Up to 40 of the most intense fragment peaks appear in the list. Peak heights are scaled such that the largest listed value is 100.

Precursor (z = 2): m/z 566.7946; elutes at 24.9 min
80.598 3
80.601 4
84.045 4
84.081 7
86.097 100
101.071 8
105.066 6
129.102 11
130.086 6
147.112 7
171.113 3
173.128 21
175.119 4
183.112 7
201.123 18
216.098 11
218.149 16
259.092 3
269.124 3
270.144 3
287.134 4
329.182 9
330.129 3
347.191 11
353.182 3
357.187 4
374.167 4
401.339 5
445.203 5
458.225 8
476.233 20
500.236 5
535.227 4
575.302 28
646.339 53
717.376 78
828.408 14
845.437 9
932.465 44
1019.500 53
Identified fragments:
| m/z | ion |
|---|---|
| 147.112 | y1 |
| 218.149 | y2 |
| 347.191 | y3 |
| 476.233 | y4 |
| 575.302 | y5 |
| 646.339 | y6 |
| 717.376 | y7 |
| 845.437 | y8 |
| 932.465 | y9 |
| 1019.500 | y10 |
| 201.123 | b2 |
| 129.102 | y1-H2O |
| 130.086 | y1-NH3 |
| 329.182 | y3-H2O |
| 458.225 | y4-H2O |
| 828.408 | y8-NH3 |
| 183.112 | b2-H2O |
| 270.144 | b3-H2O |
| 173.128 | a2 |
| 171.113 | internal AV |
| 216.098 | internal SQ |
| 259.092 | internal EE |
| 269.124 | internal SQA-H2O |
| 287.134 | internal SQA |
| 330.129 | internal EEA |
| 374.167 | internal SSQA |
| 84.045 | E-H2O immonium |
| 84.081 | K-NH3 immonium |
| 86.097 | L/I immonium |
| 101.071 | Q immonium |
Sequence: ISSQAAVEEAK [99%]
Modifications: none; Monoisotopic mass: 1131.5772 Da; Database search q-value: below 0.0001; Neutral mass: 1131.575 Da; Order not shown by the fragments: none

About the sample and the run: organism=Schistosoma mansoni. Reanalysis of shotgun proteomics data from dissected esophageal fragments of adult Schistosoma mansoni worms, aimed at characterising esophageal gland proteins (such as MEG proteins) as potential vaccine antigens. The original design compared esophageal fragments with the posterior male body as a reference proteome. Dissected worm fragments were sonicated, denatured with RapiGest, reduced, alkylated and trypsin-digested; 700 ng of peptides per run were separated over a 90 min gradient on a Q Exactive HF in positive mode with Top16 DDA. Experimental condition: material: esophageal fragment of adult worm; time: adult, 45 days after mouse infection. The digesting enzyme was trypsin. Spectra were acquired on Q Exactive HF.